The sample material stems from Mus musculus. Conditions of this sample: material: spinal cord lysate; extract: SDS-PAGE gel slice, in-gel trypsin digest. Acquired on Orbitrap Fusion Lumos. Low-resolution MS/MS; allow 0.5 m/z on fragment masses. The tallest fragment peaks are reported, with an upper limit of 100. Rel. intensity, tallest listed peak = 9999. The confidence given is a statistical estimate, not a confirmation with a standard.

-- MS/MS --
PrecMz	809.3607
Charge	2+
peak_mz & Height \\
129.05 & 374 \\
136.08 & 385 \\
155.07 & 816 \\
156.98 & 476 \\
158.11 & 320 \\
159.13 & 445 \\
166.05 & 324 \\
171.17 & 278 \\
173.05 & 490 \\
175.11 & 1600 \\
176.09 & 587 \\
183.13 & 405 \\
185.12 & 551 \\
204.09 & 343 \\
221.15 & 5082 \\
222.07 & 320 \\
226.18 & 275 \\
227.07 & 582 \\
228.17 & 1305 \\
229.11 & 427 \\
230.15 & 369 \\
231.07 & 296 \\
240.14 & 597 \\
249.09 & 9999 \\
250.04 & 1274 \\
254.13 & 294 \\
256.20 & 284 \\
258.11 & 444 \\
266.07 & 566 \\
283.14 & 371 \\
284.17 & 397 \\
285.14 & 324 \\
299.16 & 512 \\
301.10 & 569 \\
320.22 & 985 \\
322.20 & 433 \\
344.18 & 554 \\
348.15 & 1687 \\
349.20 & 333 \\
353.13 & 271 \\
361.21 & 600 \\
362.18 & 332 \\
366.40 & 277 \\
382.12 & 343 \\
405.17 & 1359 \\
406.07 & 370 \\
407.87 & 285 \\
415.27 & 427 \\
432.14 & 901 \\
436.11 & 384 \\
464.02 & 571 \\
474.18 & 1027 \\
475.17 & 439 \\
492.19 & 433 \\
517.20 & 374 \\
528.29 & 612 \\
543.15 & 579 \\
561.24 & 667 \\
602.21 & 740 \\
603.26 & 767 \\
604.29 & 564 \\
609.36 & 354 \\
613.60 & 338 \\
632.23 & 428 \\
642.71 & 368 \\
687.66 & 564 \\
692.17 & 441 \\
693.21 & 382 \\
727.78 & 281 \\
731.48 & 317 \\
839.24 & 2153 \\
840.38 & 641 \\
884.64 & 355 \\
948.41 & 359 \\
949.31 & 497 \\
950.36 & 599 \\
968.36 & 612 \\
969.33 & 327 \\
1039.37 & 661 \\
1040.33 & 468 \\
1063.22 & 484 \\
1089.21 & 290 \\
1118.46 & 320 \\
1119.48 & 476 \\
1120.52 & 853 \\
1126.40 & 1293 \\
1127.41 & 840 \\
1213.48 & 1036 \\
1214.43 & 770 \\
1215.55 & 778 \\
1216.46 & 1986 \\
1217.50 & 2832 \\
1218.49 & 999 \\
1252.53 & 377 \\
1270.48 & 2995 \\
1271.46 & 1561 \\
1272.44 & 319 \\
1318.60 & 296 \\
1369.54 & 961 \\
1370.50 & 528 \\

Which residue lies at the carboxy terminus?
That is arginine (R).

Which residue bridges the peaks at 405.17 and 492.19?
The spacing of 87.02 matches serine (S), whose residue mass is 87.03.

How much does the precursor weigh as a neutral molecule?
1616.707 Da, found by subtracting 1.00728 from the m/z and multiplying the difference by 2.

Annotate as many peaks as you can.
y1 +R 175.11
y2 +W 361.21
y3 +A 432.14
y5 +ME 692.17
y6 +F 839.24
y7 +E 968.36
y9 +SA 1126.40
y10 +S 1213.48
y11 +G 1270.48
y12 +V 1369.54
b2 +[Ammonia-loss]-QH 249.09
b3 +V 348.15
b4 +G 405.17
b5 +S 492.19
y2-NH3 344.18
y7-H2O 950.36
y11-H2O 1252.53
b5-H2O 474.18
b7-H2O 632.23
a2 221.15
a3 320.22
imm(W) 159.13
b4 13C 406.07
y6 13C 840.38
y7 13C 969.33
y9 13C 1127.41
y10 13C 1214.43
y11 13C 1271.46
y12 13C 1370.50

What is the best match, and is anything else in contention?
[Ammonia-loss]-QHVGSSAEFMEAWR
Confidence: very strong, 99%

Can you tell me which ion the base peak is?
Peak m/z 249.09 -> b2: the first 2 residues (QH), charge 1+.